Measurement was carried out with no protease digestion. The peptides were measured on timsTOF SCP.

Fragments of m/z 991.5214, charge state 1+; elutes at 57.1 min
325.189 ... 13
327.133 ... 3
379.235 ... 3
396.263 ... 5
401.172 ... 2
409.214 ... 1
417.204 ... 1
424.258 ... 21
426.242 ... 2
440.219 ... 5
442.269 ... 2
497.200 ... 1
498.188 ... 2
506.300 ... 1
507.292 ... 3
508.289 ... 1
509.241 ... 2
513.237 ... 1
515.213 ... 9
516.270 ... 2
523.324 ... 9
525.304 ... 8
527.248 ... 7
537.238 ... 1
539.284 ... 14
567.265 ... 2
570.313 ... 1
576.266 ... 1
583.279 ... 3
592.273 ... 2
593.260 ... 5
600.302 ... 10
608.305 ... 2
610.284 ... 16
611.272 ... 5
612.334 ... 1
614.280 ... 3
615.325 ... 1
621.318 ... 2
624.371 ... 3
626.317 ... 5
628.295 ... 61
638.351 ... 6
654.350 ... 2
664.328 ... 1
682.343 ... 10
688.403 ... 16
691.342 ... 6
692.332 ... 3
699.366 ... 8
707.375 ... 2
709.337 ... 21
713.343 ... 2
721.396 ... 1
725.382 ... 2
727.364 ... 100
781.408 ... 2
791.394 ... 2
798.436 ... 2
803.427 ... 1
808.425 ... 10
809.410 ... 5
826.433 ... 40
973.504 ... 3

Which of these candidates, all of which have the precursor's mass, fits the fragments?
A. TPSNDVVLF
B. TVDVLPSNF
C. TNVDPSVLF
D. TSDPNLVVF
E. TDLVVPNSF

The answer is D.

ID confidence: very high
Annotated peaks:
ion	m/z
y6	688.403
y7 +D	803.427
b4	401.172
b5 +N	515.213
b6 +L	628.295
b7 +V	727.364
b8 +V	826.433
b5-H2O	497.200
b5-NH3	498.188
b6-H2O	610.284
b6-NH3	611.272
b8-H2O	808.425
b8-NH3	809.410
a6	600.302
a7	699.366
a8	798.436
precursor-H2O	973.504
internal-PNL	325.189
internal-DPN	327.133
internal-PNLV	424.258
internal-DPNL	440.219
internal-PNLVV	523.324